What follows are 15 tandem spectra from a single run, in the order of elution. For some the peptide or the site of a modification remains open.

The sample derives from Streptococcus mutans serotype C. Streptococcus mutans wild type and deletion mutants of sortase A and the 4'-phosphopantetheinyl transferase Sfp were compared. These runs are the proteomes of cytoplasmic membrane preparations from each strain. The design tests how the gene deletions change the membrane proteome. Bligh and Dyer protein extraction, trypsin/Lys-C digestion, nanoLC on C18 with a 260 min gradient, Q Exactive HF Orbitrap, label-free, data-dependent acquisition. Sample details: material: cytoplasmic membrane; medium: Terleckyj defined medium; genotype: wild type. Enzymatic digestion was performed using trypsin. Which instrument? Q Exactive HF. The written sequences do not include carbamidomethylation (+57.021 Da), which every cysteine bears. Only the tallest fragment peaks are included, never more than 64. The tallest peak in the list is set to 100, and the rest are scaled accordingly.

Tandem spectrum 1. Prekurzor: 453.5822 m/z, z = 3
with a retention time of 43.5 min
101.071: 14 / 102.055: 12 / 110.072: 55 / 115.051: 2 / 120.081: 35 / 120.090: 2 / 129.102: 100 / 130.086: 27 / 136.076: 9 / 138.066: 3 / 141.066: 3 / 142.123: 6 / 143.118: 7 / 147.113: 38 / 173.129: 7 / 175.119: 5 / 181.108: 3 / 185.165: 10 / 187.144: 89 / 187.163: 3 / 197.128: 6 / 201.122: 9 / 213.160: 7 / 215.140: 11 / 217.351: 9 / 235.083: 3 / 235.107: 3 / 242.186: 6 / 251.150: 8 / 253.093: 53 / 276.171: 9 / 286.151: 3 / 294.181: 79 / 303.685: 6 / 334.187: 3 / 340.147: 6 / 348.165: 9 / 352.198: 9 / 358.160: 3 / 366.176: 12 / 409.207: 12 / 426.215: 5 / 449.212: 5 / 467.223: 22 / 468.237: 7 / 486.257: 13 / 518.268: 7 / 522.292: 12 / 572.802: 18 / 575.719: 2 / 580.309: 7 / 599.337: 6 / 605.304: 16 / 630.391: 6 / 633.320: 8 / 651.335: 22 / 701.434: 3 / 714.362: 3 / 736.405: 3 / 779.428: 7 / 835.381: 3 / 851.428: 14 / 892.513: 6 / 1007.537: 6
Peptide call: TLHDLKELDFK (prob. 99%)
Identified fragments:
102.055: E immonium
110.072: H immonium
120.081: F immonium
129.102: y(1)-H2O
130.086: y(1)-NH3
147.113: y(1)
187.144: a(2)
197.128: b(2)-H2O
215.140: b(2)
242.186: internal-LK
251.150: internal-LH
253.093: internal-HD
276.171: y(2)-H2O
294.181: y(2)
334.187: b(3)-H2O
352.198: b(3)
358.160: internal-ELD
366.176: internal-LHD
409.207: y(3)
449.212: b(4)-H2O
467.223: b(4)
486.257: internal-DLKE
522.292: y(4)
572.802: y(9)²⁺
580.309: b(5)
633.320: y(5)-H2O
651.335: y(5)
779.428: y(6)
892.513: y(7)
1007.537: y(8)

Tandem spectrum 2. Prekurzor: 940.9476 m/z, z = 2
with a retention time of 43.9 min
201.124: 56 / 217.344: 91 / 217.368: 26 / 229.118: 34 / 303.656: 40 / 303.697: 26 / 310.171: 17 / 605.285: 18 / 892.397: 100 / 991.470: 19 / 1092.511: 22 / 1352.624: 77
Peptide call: EVVSNPYTVGETASNGEK (prob. 90%)
Identified fragments:
201.124: a(2)
229.118: b(2)
310.171: b(3)-H2O
605.285: y(6)
892.397: y(9)
991.470: y(10)
1092.511: y(11)
1352.624: y(13)

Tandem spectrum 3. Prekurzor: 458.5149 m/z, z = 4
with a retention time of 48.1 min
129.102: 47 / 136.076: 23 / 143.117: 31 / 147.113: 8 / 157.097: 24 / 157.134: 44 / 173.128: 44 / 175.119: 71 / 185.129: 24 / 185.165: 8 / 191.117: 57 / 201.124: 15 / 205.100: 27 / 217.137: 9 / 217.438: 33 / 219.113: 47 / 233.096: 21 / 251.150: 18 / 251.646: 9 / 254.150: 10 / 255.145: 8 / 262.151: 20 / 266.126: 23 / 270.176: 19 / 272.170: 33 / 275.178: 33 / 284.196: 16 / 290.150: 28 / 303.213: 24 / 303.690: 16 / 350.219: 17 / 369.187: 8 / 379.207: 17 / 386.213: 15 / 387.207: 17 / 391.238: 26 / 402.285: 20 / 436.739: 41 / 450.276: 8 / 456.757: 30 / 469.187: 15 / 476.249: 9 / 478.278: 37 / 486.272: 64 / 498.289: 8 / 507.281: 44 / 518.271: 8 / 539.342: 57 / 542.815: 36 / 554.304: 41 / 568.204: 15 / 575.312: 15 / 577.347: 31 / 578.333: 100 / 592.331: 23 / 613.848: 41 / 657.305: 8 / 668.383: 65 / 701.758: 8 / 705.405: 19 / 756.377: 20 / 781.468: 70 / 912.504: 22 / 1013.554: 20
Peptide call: VLHQVAGLTMLEHVKR (prob. 99%)
Identified fragments:
175.119: y(1)
185.165: a(2)
270.176: y(4)²⁺
303.213: y(2)
350.219: b(3)
379.207: internal-LHQ
391.238: y(6)²⁺
402.285: y(3)
456.757: y(7)²⁺
478.278: b(4)
507.281: y(8)²⁺
539.342: y(4)
577.347: b(5)
592.331: y(10)²⁺
668.383: y(5)
705.405: b(7)
781.468: y(6)
912.504: y(7)
1013.554: y(8)

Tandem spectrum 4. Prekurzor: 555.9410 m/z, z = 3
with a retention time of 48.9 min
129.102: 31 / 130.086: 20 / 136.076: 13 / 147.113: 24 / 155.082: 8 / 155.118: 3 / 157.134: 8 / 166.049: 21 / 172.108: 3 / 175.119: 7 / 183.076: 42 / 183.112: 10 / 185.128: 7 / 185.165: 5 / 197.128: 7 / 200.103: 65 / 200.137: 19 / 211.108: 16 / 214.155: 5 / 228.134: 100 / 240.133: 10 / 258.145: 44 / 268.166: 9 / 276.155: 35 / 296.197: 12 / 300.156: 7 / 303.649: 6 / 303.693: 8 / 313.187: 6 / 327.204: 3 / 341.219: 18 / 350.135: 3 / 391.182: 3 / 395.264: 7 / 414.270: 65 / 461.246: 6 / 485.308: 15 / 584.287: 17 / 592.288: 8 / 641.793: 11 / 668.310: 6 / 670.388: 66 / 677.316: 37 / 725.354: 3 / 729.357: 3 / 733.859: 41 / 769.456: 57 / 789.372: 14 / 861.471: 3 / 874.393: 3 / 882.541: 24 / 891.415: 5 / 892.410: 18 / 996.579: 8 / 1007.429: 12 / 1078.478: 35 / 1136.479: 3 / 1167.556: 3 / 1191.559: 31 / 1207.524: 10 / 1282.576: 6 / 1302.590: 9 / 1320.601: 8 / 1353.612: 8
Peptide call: AQIADYIRENTDEK (prob. 99%)
Identified fragments:
129.102: y(1)-H2O
130.086: y(1)-NH3
136.076: Y immonium
147.113: y(1)
172.108: a(2)
183.076: b(2)-NH3
200.103: b(2)
258.145: y(2)-H2O
276.155: y(2)
300.156: internal-IAD
313.187: b(3)
350.135: internal-ADY
391.182: y(3)
584.287: y(9)²⁺
641.793: y(10)²⁺
668.310: y(11)-H2O²⁺
677.316: y(11)²⁺
733.859: y(12)²⁺
789.372: y(13)-NH3²⁺
874.393: y(7)-NH3
891.415: y(7)
1167.556: y(9)
Probably mixed in: INIVGQAPGIK (2+), giving b(2) 228.134, b(3) 341.219, y(4) 414.270, y(5) 485.308, y(7) 670.388, y(8) 769.456, y(9) 882.541, y(10) 996.579

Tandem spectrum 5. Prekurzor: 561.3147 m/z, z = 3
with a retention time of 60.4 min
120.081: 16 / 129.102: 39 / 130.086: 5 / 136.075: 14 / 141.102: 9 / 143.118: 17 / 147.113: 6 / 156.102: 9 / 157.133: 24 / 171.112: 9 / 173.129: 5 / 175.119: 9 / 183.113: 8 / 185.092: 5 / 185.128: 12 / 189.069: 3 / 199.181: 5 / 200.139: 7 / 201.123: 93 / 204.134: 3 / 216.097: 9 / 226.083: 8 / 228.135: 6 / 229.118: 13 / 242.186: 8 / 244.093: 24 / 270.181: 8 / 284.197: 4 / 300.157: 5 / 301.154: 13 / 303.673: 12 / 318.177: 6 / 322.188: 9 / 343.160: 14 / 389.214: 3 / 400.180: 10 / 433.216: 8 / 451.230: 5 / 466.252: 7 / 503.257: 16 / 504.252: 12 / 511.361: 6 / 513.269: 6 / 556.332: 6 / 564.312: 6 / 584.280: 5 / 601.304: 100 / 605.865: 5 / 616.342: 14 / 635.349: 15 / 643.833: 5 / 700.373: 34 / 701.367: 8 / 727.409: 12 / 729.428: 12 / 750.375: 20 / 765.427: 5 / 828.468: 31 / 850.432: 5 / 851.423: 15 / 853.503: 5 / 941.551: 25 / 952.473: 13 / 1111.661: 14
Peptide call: DINEVGIIKVPASNGR (prob. 99%)
Identified fragments:
175.119: y(1)
200.139: internal-IN-CO
201.123: a(2)
216.097: internal-NE-CO
226.083: internal-NE-H2O
228.135: internal-IN
229.118: b(2)
242.186: internal-IK
244.093: internal-NE
270.181: internal-VGI
284.197: internal-GII
301.154: y(6)²⁺
343.160: b(3)
400.180: internal-NEVG
433.216: y(4)
504.252: y(5)
556.332: y(11)²⁺
584.280: y(6)-NH3
601.304: y(6)
605.865: y(12)²⁺
700.373: y(7)
727.409: y(14)²⁺
828.468: y(8)
941.551: y(9)
1111.661: y(11)
Probably mixed in: GLTTDAIEFR (2+), giving b(2) 171.112, y(2) 322.188, y(3) 451.230, y(4) 564.312, y(5) 635.349, y(6) 750.375, y(7) 851.423, y(8) 952.473

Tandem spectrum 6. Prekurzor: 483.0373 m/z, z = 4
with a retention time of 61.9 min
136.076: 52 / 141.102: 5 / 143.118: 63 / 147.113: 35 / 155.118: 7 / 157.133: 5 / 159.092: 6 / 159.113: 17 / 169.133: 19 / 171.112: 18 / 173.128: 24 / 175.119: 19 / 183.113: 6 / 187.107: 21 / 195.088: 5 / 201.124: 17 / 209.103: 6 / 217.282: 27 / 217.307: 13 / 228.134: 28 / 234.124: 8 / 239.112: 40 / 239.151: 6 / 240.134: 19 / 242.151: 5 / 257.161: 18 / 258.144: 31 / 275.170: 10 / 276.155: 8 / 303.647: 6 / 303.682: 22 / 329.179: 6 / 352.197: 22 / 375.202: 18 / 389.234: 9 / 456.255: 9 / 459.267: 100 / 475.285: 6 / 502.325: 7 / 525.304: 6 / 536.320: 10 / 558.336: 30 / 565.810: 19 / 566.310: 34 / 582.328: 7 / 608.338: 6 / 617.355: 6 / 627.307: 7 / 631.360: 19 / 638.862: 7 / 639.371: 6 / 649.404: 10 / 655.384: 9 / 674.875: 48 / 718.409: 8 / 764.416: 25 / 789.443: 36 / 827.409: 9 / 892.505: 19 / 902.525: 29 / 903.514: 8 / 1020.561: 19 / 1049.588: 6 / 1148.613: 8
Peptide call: THLLAIKGPLETPVGGGIR (prob. 90%)
Identified fragments:
175.119: y(1)
228.134: internal-GGI
239.112: b(2)
352.197: b(3)
459.267: y(5)
536.320: b(5)
558.336: y(6)
649.404: b(6)
655.384: y(7)
Probably mixed in: AVINFLADKTNLK (3+), giving y(1) 147.113, b(2) 171.112, y(4) 475.285, y(6) 718.409, y(7) 789.443, y(8) 902.525

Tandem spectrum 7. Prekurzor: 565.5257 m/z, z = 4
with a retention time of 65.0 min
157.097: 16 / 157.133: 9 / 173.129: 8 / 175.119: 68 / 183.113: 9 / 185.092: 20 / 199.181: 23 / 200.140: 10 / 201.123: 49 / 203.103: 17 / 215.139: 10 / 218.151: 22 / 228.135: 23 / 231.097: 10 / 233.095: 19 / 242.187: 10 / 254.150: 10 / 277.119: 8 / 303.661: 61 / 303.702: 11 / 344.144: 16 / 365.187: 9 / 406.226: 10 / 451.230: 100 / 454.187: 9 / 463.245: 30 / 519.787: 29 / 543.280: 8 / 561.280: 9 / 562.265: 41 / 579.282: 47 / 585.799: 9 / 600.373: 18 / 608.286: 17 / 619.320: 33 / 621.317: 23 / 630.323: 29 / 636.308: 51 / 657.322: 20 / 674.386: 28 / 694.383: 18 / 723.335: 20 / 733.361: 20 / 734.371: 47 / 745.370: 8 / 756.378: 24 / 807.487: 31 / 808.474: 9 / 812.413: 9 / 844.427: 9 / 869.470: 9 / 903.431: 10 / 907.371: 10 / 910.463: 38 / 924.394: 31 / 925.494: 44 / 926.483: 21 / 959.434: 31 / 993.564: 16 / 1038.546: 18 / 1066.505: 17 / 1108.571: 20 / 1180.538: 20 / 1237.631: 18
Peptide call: DLKPSLFYHSAYNSGQFER (prob. 90%)
Identified fragments:
175.119: y(1)
201.123: a(2)
451.230: y(3)
561.280: y(4)-H2O
562.265: y(4)-NH3
579.282: y(4)
585.799: b(10)-H2O²⁺
621.317: b(11)-H2O²⁺
630.323: b(11)²⁺
636.308: y(5)
723.335: y(6)
745.370: internal-PSLFYH
903.431: y(15)²⁺
Probably mixed in: AGVTEEDSVLDRYIK (3+), giving b(3) 228.135, y(5) 694.383, y(8) 993.564, y(10) 1237.631

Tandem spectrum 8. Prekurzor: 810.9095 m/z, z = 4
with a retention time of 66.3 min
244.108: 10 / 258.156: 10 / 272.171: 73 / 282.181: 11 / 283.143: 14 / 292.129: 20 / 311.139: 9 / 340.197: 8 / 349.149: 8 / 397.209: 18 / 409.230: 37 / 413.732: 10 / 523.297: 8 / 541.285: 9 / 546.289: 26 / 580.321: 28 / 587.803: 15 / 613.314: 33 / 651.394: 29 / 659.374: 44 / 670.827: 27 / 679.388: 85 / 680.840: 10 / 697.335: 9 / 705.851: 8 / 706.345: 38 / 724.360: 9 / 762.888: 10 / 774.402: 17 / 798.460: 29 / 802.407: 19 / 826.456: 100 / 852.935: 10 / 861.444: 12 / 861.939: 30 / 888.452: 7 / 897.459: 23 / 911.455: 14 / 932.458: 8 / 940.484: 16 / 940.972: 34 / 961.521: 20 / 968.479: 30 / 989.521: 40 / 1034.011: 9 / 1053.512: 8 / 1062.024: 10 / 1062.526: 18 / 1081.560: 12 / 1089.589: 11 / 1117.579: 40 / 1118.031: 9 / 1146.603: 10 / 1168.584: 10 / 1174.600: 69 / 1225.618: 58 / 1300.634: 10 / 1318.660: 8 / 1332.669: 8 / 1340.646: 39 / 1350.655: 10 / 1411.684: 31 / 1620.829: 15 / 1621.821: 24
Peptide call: MITSKDNLTLIFVHACGVGNWMWYKQK (prob. 60%)
Identified fragments:
932.458: y(15)²⁺
1062.526: y(17)²⁺
1117.579: b(10)
1340.646: y(22)²⁺

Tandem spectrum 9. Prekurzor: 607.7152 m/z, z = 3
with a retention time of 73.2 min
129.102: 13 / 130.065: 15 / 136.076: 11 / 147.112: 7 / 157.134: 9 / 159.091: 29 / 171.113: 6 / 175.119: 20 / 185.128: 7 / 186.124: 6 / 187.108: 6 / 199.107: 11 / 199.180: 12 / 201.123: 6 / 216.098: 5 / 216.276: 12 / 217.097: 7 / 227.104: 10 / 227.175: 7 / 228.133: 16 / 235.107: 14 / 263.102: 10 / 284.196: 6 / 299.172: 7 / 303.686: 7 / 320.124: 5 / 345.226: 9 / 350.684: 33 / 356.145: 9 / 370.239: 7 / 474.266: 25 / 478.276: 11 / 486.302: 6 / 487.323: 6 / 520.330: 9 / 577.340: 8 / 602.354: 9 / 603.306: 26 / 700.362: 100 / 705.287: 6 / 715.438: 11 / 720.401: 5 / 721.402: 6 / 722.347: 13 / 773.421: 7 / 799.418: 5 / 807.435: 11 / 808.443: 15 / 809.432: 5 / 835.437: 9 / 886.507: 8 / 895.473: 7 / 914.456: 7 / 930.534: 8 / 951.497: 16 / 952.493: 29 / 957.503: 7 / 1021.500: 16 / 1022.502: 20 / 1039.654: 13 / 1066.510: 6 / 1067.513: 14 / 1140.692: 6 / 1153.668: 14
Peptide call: GAVAVLAVTPENKLVIVK (prob. 90%)
Identified fragments:
129.102: y(1)-H2O
147.112: y(1)
228.133: b(3)
299.172: b(4)
520.330: y(9)²⁺
1039.654: y(9)
1140.692: y(10)
Probably mixed in: GKIM[Oxidation]FEIADVPEEVAR (3+), giving y(1) 175.119, b(2) 186.124, y(3) 345.226, y(4) 474.266, y(5) 603.306, y(6) 700.362, b(7) 835.437, y(8) 914.456, b(9) 1021.500

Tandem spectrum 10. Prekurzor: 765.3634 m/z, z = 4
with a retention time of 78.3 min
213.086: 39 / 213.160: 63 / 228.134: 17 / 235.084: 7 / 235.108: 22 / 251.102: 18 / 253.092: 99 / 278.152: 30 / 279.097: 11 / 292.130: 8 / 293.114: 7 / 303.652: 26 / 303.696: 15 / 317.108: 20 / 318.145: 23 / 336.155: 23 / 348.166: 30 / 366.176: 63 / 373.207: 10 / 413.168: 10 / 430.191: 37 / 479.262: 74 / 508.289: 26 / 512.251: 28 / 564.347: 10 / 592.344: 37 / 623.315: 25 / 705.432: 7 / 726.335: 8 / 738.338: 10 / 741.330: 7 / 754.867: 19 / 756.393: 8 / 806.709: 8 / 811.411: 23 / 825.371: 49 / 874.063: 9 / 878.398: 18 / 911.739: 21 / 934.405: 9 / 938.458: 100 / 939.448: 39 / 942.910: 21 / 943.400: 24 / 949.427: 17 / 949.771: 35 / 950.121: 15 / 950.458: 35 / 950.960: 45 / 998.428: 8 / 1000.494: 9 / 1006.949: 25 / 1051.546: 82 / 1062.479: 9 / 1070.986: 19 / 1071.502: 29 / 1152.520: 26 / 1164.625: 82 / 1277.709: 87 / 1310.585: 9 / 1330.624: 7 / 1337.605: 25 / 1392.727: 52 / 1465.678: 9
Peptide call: LVINSDLYQKEGNAWIDRSDNDAYMK (prob. 90%)
Identified fragments:
213.160: b(2)
278.152: y(2)
317.108: internal-NSD
430.191: internal-INSD
512.251: y(4)
741.330: y(6)
811.411: b(21)³⁺
878.398: y(15)²⁺
911.739: y(23)³⁺
934.405: y(16)-NH3²⁺
942.910: y(16)²⁺
943.400: y(8)
949.427: y(24)³⁺
998.428: y(17)-NH3²⁺
1006.949: y(17)²⁺
1062.479: y(18)-NH3²⁺
1070.986: y(18)²⁺
1152.520: y(19)²⁺
1310.585: y(11)-NH3
Probably mixed in: HDILILSDDIYGR (2+), giving b(2) 253.092, b(3) 366.176, b(4) 479.262, y(4) 508.289, b(5) 592.344, y(5) 623.315, b(6) 705.432, y(6) 738.338, y(7) 825.371, y(8) 938.458, y(9) 1051.546, y(10) 1164.625, y(11) 1277.709, y(12) 1392.727

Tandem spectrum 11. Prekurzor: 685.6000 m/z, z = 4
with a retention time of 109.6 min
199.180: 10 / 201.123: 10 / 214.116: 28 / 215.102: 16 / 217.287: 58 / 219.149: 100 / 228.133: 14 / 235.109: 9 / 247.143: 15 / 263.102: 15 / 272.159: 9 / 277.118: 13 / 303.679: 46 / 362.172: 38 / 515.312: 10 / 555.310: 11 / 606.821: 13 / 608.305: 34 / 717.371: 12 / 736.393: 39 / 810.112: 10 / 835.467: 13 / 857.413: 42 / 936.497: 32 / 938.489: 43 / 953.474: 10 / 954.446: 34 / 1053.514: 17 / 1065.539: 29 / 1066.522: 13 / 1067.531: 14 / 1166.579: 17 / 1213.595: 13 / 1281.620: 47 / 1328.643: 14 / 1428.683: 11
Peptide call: VFDVEPIRDEVLDFETVKANFEK (prob. 90%)
Identified fragments:
219.149: a(2)
247.143: b(2)
362.172: b(3)
606.821: y(10)²⁺
608.305: y(5)
717.371: y(18)³⁺
736.393: y(6)
835.467: y(7)
936.497: y(8)
1065.539: y(9)

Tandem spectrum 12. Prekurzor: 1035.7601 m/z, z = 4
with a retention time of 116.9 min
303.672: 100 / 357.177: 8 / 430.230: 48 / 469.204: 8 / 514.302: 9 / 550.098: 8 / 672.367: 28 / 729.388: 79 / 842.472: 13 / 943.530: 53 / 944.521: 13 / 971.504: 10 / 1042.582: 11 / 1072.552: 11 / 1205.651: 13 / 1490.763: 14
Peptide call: LTLNKDNTATFQQDLVYDFASSYNGQYVTLGSAGNVPK (prob. 60%)
Identified fragments:
357.177: internal-QDL
514.302: y(5)
672.367: y(7)
729.388: y(8)
842.472: y(9)
943.530: y(10)
971.504: b(9)
1042.582: y(11)
1072.552: b(10)
1205.651: y(12)

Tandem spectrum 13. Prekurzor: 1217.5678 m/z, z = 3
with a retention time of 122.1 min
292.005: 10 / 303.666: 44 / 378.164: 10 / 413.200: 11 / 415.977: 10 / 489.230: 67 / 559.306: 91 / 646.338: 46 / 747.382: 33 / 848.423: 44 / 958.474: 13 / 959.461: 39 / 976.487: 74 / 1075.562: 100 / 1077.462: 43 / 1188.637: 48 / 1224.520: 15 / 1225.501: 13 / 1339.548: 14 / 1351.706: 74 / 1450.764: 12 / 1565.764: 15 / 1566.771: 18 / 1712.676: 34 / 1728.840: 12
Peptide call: KTM[Oxidation]GDDWNLFDGDSNPLYDVYIVQTTSPSEVK (prob. 90%)
Identified fragments:
378.164: internal-YDV
413.200: internal-PSEV
489.230: internal-PLYD
559.306: y(5)
646.338: y(6)
747.382: y(7)
848.423: y(8)
958.474: y(9)-H2O
959.461: y(9)-NH3
976.487: y(9)
1075.562: y(10)
1077.462: b(9)
1188.637: y(11)
1224.520: b(10)
1339.548: b(11)
1351.706: y(12)
1450.764: y(13)
1712.676: b(15)
1728.840: y(15)

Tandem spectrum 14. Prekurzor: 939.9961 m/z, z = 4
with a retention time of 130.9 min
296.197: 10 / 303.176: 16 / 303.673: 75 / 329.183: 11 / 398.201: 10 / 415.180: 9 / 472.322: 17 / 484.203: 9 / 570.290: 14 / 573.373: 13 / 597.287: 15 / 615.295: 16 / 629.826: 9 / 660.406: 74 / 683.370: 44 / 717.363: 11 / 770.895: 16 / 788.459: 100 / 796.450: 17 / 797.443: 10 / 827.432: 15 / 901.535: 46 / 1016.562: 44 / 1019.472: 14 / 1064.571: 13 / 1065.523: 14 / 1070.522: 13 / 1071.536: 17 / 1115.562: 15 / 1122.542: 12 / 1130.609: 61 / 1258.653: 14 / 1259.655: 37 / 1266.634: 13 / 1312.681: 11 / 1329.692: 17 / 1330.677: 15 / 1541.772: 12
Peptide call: IDGESILDNISFTLNPGDKTAIIAQNDIQSTALIR (prob. 90%)
Identified fragments:
398.201: internal-PGDK
415.180: b(4)
472.322: y(4)
484.203: b(5)-H2O
573.373: y(5)
597.287: b(6)-H2O
615.295: b(6)
629.826: y(11)²⁺
660.406: y(6)
788.459: y(7)
901.535: y(8)
1016.562: y(9)
1070.522: b(10)
1130.609: y(10)
1258.653: y(11)
1312.681: y(12)-NH3
1329.692: y(12)

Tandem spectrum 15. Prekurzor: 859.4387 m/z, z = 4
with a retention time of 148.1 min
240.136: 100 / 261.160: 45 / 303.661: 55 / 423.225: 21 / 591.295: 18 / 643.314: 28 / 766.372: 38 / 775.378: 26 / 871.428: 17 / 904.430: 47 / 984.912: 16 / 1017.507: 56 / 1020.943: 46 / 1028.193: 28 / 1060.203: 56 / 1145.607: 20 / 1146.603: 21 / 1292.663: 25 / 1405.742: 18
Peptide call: EKPPVDVEEVKDYLEQMLFKIENATWQR (prob. 60%)
Identified fragments:
240.136: b(2)-H2O
261.160: internal-LF
775.378: y(6)
904.430: y(7)
1017.507: y(8)
1145.607: y(9)
1146.603: y(9) isotope
1292.663: y(10)
1405.742: y(11)